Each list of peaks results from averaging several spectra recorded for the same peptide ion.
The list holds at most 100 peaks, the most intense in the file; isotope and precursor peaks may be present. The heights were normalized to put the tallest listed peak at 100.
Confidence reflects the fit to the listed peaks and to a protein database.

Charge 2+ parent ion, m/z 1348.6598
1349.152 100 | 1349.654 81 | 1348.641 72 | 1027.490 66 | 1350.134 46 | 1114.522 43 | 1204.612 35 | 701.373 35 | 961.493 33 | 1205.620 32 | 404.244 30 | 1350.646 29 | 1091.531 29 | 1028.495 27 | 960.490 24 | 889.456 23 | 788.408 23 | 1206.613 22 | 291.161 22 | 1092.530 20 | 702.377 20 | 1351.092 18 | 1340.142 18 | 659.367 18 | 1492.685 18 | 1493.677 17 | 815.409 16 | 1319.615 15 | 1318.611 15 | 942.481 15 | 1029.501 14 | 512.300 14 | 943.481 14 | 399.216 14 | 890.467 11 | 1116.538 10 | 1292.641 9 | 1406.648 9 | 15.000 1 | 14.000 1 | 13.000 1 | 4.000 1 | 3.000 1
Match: ALDVLFETAMISSGFSPDNPAELSGK [99%]
Elemental formula: C119H186N28O41S; Calculated monoisotopic mass: 2695.3051 Da; Explained intensity: 85%; Bond coverage: 15 of 25; Residues the ladder does not order: A1-V4, G14-F15, P17-D18, P20-E22, S24-K26
Peak labels: y3 = 291.161, y4 = 404.244, y7 = 701.373, y8 = 815.409, y10 = 1027.490, y11 = 1114.522, y13 = 1318.611, b4 = 399.216, b5 = 512.300, b6 = 659.367, b7 = 788.408, b8 = 889.456, b9 = 960.490, b10 = 1091.531, b11 = 1204.612, b9-H2O = 942.481, precursor^2+ = 1348.641, y7 iso1 = 702.377, b8 iso1 = 890.467, b9-H2O iso1 = 943.481, y10 iso1 = 1028.495, y10 iso2 = 1029.501, b10 iso1 = 1092.530, b11 iso1 = 1205.620, b11 iso2 = 1206.613, y13 iso1 = 1319.615, precursor^2+ iso1 = 1349.152, precursor^2+ iso2 = 1349.654, precursor^2+ iso3 = 1350.134

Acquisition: The sample was obtained from Zea mays. Peptides were fragmented with CID.